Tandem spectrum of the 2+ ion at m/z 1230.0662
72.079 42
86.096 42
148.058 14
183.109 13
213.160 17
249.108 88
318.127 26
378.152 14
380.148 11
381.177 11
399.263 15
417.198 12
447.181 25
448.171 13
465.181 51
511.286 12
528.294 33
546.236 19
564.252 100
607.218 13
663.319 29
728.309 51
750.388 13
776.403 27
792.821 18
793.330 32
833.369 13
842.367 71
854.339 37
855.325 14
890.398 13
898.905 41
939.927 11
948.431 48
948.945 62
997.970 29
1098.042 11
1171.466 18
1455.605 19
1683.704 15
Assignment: no reliable match

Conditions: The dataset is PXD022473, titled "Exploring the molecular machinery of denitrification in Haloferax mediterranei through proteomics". Source organism: Haloferax mediterranei ATCC 33500. The sample: strain: R-4 (ATCC 33500); material: membrane fraction (detergent micelles); genotype: wild type; treatment: anaerobic with 50 mM nitrate (denitrifying); time: 6 days anaerobic incubation; medium: 20% salt water with 0.5% yeast extract; extract: Triton X-100 solubilised membrane proteins; method: reversed-phase peptide LC, positive ESI QTOF, Auto MS/MS. Digest: trypsin. Fragmentation was carried out by CID.